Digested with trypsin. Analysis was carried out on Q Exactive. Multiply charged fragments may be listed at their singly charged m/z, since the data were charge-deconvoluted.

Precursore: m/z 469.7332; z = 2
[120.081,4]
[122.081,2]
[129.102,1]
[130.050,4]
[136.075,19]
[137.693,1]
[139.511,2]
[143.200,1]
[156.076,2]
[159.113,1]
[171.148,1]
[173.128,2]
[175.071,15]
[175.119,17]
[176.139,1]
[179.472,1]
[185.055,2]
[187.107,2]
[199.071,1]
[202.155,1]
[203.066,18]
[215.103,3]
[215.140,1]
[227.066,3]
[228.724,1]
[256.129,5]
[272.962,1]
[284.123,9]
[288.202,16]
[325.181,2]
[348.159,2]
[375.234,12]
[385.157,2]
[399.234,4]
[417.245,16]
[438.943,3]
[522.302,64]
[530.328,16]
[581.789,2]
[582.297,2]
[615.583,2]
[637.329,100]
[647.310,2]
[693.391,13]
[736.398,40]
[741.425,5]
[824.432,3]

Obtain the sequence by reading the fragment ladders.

The neutral mass calculated from the precursor m/z 469.7332 and charge 2+ is 937.452 Da.

Starting from water plus a proton (19.018), the y series reads from the C-terminus:
y1 175.119: +156.101 = R
y2 288.202: +113.083 = L/I
y3 375.234: +87.032 = S
y4 522.302: +147.068 = F
y5 637.329: +115.027 = D
y6 736.398: +99.069 = V
Mass difference, last y ion to MH+: 202.06 = tentatively A + M, or C + V, or D + S, order unknown

That gives {202.06}VDFSLR; these steps do not settle the rest. L = Leu or Ile.

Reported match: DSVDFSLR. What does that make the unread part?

- DS: calculated 202.059, observed 202.06
The peptide's calculated mass is 937.451 Da.

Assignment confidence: confident
Fragment annotation: 120.081 is imm(F), 159.113 is internal SV-CO, 175.071 is a2, 175.119 is y1, 185.055 is b2-H2O, 187.107 is internal SV, 203.066 is b2, 215.103 is internal VD, 284.123 is b3-H2O, 288.202 is y2, 375.234 is y3, 522.302 is y4, 637.329 is y5, 736.398 is y6